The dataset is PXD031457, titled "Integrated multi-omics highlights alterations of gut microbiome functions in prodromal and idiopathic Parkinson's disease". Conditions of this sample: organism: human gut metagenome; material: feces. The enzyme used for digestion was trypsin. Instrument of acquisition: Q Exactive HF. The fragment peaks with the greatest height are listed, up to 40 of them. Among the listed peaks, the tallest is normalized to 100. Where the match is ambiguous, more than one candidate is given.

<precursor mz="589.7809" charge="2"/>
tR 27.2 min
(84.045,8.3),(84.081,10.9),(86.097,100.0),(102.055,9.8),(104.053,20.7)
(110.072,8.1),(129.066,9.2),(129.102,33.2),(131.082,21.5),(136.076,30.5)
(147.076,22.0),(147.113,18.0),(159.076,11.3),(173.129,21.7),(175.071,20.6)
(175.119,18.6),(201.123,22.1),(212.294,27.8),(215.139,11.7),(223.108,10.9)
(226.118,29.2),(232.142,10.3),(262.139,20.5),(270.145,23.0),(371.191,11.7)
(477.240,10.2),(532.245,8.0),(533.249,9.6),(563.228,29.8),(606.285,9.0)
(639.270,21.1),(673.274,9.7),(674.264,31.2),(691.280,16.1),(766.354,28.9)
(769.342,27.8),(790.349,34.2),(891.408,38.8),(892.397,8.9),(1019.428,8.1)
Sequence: SSLTVQGDEDK
Conf.: 99%
Runners-up: none in contention
Precursor mass error: +0.8 ppm
Share of listed intensity explained: 60%
Cleavages seen: 7 of 10
Neutral mass: 1177.547 Da
Order not shown by the fragments: G7-E9
Peaks accounted for: 84.045 (imm. E-18); 84.081 (imm. K-17); 86.097 (imm. L/I); 102.055 (imm. E); 129.102 (y1-18); 147.076 (a2); 147.113 (y1); 173.129 (internal SL-28); 175.071 (b2); 201.123 (internal SL); 215.139 (internal LT); 262.139 (y2); 270.145 (b3-18); 371.191 (b4-18); 563.228 (y5); 673.274 (y6-18); 674.264 (y6-17); 691.280 (y6); 790.349 (y7); 891.408 (y8)